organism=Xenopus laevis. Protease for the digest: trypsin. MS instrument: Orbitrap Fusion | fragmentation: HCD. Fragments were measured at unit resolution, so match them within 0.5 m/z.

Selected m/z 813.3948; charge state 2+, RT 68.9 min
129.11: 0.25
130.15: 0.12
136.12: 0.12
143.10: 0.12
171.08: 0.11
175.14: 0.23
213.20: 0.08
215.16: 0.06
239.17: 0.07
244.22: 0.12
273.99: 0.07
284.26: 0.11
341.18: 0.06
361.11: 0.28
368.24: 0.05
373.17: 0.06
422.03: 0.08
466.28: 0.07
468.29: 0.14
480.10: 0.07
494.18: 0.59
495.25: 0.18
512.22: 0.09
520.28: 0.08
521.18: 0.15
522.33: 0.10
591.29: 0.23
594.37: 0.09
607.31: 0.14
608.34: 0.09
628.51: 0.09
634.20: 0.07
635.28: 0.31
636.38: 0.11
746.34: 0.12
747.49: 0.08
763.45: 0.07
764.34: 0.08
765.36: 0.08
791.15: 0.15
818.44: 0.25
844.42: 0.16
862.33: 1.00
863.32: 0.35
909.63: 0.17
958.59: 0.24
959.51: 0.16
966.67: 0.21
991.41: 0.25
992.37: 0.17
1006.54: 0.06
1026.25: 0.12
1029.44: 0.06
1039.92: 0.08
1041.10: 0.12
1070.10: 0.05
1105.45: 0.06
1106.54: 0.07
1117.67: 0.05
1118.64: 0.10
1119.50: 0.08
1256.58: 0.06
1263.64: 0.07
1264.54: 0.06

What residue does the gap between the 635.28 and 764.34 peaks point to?
A difference of 129.06 is observed; it matches glutamate (E), residue mass 129.04.

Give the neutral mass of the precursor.
With 1.00728 as the proton mass, (m/z − 1.00728) × 2 = 1624.775 Da.

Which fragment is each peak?
y1	175.14
y8	862.33
y9	991.41
y10	1106.54
b2	244.22
b3	373.17
b4	520.28
b5	635.28
b6	764.34
b8	1006.54
y2-NH3	215.16
y8-H2O	844.42
b6-H2O	746.34
a5	607.31
b5 isotope	636.38
y8 isotope	863.32
y9 isotope	992.37

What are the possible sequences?
1) KDEFDELEAFLGGR (confident, 99%)

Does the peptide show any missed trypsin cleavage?
1 in total, after K1.

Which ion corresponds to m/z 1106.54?
The peak at m/z 1106.54 is the ion y10, which here means the last 10 residues (DELEAFLGGR), charge 1+.

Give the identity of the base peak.
At m/z 862.33 the ion is y8, which denotes the last 8 residues (LEAFLGGR), charge 1+.